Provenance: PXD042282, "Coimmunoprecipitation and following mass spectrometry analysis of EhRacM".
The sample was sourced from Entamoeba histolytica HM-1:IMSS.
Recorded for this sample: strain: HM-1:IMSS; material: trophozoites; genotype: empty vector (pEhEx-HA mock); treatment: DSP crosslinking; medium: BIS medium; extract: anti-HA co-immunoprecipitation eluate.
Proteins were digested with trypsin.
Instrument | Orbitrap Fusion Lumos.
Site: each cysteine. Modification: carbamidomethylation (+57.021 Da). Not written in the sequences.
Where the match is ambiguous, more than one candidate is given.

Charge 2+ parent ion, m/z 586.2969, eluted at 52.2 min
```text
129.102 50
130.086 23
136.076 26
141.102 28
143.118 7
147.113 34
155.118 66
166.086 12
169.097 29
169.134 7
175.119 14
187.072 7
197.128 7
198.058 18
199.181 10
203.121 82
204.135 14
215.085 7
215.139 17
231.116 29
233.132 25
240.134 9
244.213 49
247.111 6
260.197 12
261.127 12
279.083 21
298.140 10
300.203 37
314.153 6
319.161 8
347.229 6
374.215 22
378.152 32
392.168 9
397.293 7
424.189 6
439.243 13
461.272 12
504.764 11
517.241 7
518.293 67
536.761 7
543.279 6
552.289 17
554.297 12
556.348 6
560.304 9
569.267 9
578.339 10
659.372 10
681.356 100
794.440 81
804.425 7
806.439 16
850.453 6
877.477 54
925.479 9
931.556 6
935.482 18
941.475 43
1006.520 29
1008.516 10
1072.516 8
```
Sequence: VMM[Oxidation]LYGGGSIK (50%); VMM[Oxidation]IYGGGSIK (50%)
The sequence fits with Ile and with Leu.
Precursor neutral mass: 1170.579 Da
Fragment matches for the leading candidate:
129.102 → y_1-18
130.086 → y_1-17
136.076 → immonium Y
147.113 → y_1
203.121 → a_2
231.116 → b_2
233.132 → int. M[Oxidation]L-28
260.197 → y_2
261.127 → int. M[Oxidation]L
279.083 → int. MM[Oxidation]
314.153 → b_3-64
347.229 → y_3
378.152 → b_3
392.168 → int. MM[Oxidation]L
424.189 → int. M[Oxidation]LY
461.272 → y_5
504.764 → y_10-64(2+)
518.293 → y_6
536.761 → y_10(2+)
554.297 → precursor-64(2+)
681.356 → y_7
794.440 → y_8
877.477 → y_9-64
941.475 → y_9
1008.516 → y_10-64
1072.516 → y_10